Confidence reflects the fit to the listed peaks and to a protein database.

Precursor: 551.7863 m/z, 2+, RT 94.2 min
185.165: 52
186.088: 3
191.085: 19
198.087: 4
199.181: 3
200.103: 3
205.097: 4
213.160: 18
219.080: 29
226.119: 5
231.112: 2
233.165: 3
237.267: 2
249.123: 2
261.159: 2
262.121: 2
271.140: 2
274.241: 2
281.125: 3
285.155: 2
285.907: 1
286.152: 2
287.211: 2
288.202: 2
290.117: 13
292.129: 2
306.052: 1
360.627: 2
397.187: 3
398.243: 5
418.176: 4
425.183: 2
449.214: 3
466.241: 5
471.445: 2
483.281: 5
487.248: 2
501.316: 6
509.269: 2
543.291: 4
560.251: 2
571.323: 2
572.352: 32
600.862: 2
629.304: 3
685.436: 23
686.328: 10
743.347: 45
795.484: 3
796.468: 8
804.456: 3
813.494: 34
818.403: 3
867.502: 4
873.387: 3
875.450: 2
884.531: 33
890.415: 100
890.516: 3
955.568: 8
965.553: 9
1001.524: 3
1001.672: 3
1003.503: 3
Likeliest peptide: VIFGGYYQR
Match probability: 0.99
Calculated mass: 1101.5607 Da; Mass error: -2.4 ppm; Bond coverage: 6 of 8; Protein: 2-desacetyl-2-hydroxyethyl bacteriochlorophyllide A dehydrogenase (bchC, Q8KCJ7); Protein positions: 238-246; Species: Chlorobaculum tepidum; Neutral mass: 1101.558 Da; Order taken from the database: Y7-R9
Ion assignments: a(2) = 185.17, int FG = 205.10, b(2) = 213.16, int IF-CO = 233.17, int IF = 261.16, int FGG = 262.12, y(2)-NH3 = 286.15, int YQ = 292.13, int FGGY = 425.18, y(3)-NH3 = 449.21, y(3) = 466.24, y(4) = 629.30, y(5) = 686.33, y(6) = 743.35, y(7)-NH3 = 873.39, y(7) = 890.42, y(8) = 1003.50
Probable co-eluting peptide: M(+15.99)AAQIANVLR/2 at m/z 551.81, with b(2) = 219.08, y(2) = 288.20, b(3) = 290.12, b(4) = 418.18, y(4) = 501.32, y(5) = 572.35, y(6) = 685.44, y(7) = 813.49, y(8) = 884.53, y(9) = 955.57

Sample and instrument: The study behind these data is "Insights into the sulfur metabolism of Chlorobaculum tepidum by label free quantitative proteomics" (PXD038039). The sample comes from Chlorobaculum tepidum TLS. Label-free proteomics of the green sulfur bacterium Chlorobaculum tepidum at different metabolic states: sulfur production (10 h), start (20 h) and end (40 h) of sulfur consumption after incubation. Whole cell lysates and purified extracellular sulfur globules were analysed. Experimental condition: material: whole cell lysate; time: 20 hours post incubation. The peptides result from digestion with trypsin. Tandem mass spectra were obtained by HCD.